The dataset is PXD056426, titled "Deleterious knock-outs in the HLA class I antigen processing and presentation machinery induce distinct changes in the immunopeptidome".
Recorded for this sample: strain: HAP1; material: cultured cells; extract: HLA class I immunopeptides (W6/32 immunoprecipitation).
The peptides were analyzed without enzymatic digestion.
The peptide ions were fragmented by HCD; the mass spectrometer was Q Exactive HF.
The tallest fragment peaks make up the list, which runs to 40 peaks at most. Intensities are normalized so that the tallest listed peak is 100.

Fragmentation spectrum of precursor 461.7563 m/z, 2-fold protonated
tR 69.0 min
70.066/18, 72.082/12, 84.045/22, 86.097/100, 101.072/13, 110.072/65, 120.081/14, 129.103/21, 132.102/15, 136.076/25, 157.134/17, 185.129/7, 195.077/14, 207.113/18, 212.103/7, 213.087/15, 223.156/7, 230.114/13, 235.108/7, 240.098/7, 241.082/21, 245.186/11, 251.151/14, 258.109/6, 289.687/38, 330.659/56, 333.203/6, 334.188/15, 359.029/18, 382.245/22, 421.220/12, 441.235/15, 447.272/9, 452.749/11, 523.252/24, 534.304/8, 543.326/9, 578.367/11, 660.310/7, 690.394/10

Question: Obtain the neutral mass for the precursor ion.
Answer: With 1.00728 as the proton mass, (m/z − 1.00728) × 2 = 921.498 Da.

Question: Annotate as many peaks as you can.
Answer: 86.097 = imm L/I, 110.072 = imm H, 330.659 = b6-H2O^2, 289.687 = y5^2, 523.252 = b5-H2O, 382.245 = y3, 84.045 = imm E-H2O, 241.082 = b2-NH3, 70.066 = imm P, 132.102 = y1, 334.188 = PVH internal, 251.151 = HI internal, 101.072 = a1, 230.114 = a2, 421.220 = SPVH internal, 72.082 = imm V, 245.186 = y2, 452.749 = parent-H2O^2, 578.367 = y5, 447.272 = PVHI internal, 660.310 = b6-H2O, 240.098 = b2-H2O, 223.156 = HI-CO internal, 333.203 = y6^2, 258.109 = b2

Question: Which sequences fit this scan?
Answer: QESPVHIL (prob. 0.99)

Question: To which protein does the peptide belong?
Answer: Obscurin-like protein 1 (OBSL1, O75147), residues 711 to 718.

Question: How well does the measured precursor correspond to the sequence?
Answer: Error +6.6 ppm vs. calculated m/z 461.7533.

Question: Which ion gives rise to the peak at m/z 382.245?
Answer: The m/z 382.245 peak is y3, meaning the last 3 residues (HIL), charge 1+.

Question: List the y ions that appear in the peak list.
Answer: y1, y2, y3, y5 and y6.